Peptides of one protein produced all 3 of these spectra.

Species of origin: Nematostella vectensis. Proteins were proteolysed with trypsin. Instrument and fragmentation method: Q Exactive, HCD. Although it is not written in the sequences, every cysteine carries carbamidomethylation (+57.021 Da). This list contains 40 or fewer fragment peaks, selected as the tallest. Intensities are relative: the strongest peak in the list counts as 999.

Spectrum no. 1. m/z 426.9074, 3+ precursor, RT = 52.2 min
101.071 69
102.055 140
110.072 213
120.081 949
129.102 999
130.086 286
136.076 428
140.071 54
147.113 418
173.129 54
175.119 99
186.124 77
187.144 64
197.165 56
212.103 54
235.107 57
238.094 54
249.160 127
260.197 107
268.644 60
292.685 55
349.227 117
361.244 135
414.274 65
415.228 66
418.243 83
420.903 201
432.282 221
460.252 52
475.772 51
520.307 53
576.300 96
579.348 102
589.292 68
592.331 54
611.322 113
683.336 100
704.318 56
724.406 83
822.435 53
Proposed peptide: QTVKNEFATLK, confident
Marked peaks: [(129.102, "y1-H2O"), (120.081, "immonium F"), (147.113, "y1"), (130.086, "y1-NH3"), (432.282, "y4"), (420.903, "parent-H2O(3+)"), (102.055, "immonium E"), (361.244, "y3"), (260.197, "y2"), (579.348, "y5"), (683.336, "b6-NH3"), (101.071, "a1"), (414.274, "y4-H2O"), (212.103, "b2-H2O"), (822.435, "y7"), (475.772, "y8(2+)")]

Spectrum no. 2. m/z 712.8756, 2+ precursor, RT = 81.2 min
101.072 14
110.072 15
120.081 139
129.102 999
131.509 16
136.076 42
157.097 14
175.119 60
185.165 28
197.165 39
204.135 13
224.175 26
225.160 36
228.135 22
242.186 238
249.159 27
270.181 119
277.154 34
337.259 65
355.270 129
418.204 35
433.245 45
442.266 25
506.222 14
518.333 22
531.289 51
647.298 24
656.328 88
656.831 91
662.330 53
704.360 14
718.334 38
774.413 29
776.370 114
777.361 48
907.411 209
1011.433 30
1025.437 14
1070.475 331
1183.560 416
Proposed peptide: LKLYMNMLNER, confident
Marked peaks: [(1183.560, "y9"), (1070.475, "y8"), (242.186, "b2"), (907.411, "y7"), (355.270, "b3"), (776.370, "y6"), (656.831, "y10(2+) iso1"), (656.328, "y10(2+)"), (337.259, "b3-H2O"), (175.119, "y1"), (662.330, "y5"), (531.289, "y4"), (136.076, "immonium Y"), (225.160, "b2-NH3"), (418.204, "y3"), (277.154, "LY internal"), (249.159, "LY-CO internal"), (224.175, "b2-H2O"), (518.333, "b4"), (228.135, "LN internal"), (704.360, "parent-NH3(2+)")]

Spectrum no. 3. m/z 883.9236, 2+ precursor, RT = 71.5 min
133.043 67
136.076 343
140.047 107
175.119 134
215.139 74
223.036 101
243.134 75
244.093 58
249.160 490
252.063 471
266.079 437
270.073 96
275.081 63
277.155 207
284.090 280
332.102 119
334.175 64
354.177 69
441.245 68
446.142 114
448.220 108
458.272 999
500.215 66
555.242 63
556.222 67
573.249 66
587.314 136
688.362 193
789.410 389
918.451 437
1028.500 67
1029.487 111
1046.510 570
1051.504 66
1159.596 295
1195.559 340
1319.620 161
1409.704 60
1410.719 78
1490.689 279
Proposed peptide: YLGNCLQETTEPSVR, confident
Marked peaks: [(458.272, "y4"), (1046.510, "y9"), (249.160, "a2"), (918.451, "y8"), (789.410, "y7"), (136.076, "immonium Y"), (1159.596, "y10"), (1490.689, "y13"), (277.155, "b2"), (688.362, "y6"), (1319.620, "y11"), (587.314, "y5"), (175.119, "y1"), (332.102, "GNC internal"), (1029.487, "y9-NH3"), (448.220, "b4"), (441.245, "y4-NH3"), (133.043, "immonium C(cam)"), (1028.500, "y9-H2O"), (334.175, "b3"), (275.081, "NC internal")]

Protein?
Uncharacterized protein (NEMVEDRAFT_v1g247512, A7SUN8).

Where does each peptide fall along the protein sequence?
QTVKNEFATLK (164-174), YLGNCLQETTEPSVR (176-190), LKLYMNMLNER (267-277).

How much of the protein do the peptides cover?
Coverage = 37/450 residues = 8%.